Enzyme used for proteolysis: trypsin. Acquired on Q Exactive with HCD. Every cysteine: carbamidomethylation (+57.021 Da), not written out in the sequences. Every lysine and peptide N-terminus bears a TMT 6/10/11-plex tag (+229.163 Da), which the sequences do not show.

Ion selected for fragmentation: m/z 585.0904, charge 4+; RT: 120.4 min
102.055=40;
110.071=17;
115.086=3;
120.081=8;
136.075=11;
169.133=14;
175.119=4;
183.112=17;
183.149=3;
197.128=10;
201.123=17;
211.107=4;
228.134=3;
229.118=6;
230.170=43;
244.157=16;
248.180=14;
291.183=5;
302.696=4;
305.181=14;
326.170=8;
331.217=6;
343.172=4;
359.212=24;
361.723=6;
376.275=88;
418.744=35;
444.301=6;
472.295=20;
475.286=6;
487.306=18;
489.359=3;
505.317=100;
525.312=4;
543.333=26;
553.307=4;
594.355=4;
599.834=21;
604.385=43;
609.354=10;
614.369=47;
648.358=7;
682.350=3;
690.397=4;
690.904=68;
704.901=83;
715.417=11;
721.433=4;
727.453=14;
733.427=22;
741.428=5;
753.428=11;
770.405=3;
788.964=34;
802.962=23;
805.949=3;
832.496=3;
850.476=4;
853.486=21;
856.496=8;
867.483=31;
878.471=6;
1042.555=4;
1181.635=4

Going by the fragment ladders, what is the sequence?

Neutral precursor mass: 2336.332 Da, from m/z 585.0904 at charge 4+.

y ladder, read from the C-terminal end, beginning with water plus a proton (19.018):
y1 376.275: +357.257 = K(+229.16)
y2 505.317: +129.042 = E
y3 604.385: +99.068 = V
y4 733.427: +129.042 = E
y5 832.496: +99.069 = V
Going from the last y ion to the whole peptide (MH+): 1504.84 = a gap (residues unknown)

b-ion ladder, read starting at the N-terminus, from a single proton (1.007):
b1 359.212: +358.205 = E with the terminal +229.16
b2 472.295: +113.083 = L/I
b3 543.333: +71.038 = A
b4 614.369: +71.036 = A
b5 727.453: +113.084 = L/I
b6 856.496: +129.043 = E
b8 1042.555: +186.059 = tentatively A + D, or E + G, order unknown

Joining the ladders at b 1042.555 and y 832.496: 463.30 = a gap (residues unknown)

These steps get as far as ELAALE{186.059}{463.30}VEVEK, leaving the gaps open. Mass does not tell L from I, so L stands for either.

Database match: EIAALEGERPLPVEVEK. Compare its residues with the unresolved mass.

The gap of 186.059 is GE, calculated 186.064.
The gap of 463.30 is RPLP, calculated 463.291.
The peptide's calculated mass is 2336.336 Da.

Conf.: 0.99
Explained peaks:
  102.06 imm E
  169.13 PV-28 internal
  197.13 PV internal
  201.12 VE-28 internal
  211.11 VE-18 internal
  229.12 VE internal
  230.17 tag ion
  244.16 y2-18^2+
  302.70 y3^2+
  326.17 PVE internal
  331.22 a1
  343.17 GER internal
  359.21 b1
  376.28 y1
  444.30 a2
  472.30 b2
  487.31 y2-18
  505.32 y2
  543.33 b3
  599.83 b9^2+
  604.39 y3
  614.37 b4
  648.36 b10^2+
  704.90 b11^2+
  715.42 y4-18
  727.45 b5
  733.43 y4
  741.43 y11^2+
  753.43 b12^2+
  802.96 b13^2+
  805.95 y12^2+
  832.50 y5
  853.49 y13-18^2+
  856.50 b6
  867.48 b14^2+
  1042.56 b8
  1181.64 b9-17